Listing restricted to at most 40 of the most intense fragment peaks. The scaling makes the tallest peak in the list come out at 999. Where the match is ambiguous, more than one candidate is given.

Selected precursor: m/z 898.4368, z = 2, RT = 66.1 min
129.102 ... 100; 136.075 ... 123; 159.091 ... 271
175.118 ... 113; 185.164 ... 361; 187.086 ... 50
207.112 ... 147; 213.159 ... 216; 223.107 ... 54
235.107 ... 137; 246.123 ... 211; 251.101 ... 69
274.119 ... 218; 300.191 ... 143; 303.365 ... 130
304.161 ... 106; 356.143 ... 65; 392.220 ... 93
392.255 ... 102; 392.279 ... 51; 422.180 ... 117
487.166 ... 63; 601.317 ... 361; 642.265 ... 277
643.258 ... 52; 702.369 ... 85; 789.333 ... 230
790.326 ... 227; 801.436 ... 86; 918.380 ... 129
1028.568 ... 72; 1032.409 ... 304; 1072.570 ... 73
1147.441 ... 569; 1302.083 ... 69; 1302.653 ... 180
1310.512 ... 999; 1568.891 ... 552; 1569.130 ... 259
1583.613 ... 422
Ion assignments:
601.317  y5
702.369  y6 +T
801.436  y7 +V
1028.568  y9 +NI
235.107  b2 +SF
129.102  y1-H2O
392.220  y7-H2O++
207.112  a2
Candidate sequences:
* SFLC[Carbamidomethyl]EMNIVTPEEVK 0.90
Modifications: carbamidomethylation on C4 | Error: +3.2 ppm | Matched intensity: 14% | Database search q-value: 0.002 | Source protein: Translation factor sui1, putative (G4LUB6) | Residues: 89-103 | Taxon: Schistosoma mansoni | Precursor neutral mass: 1794.859 Da | Order taken from the database: S1-F2, L3-M6, N7-I8, P11-K15
Further peaks fit a co-eluting peptide: LVSWYDNEFGYSC[Carbamidomethyl]R (2+, m/z 898.39): y1 175.118, b2 213.159, b3 300.191, y3 422.180, y5 642.265, y6 789.333, y7 918.380, y9 1147.441, y10 1310.512, y12 1583.613

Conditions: The sample material stems from Schistosoma mansoni. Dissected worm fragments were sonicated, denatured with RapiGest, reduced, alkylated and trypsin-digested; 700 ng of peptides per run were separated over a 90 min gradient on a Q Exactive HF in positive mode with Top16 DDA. Experimental condition: material: esophageal fragment of adult worm; time: adult, 45 days after mouse infection. Proteolysis was carried out with trypsin. Tandem mass spectra were obtained on Q Exactive HF.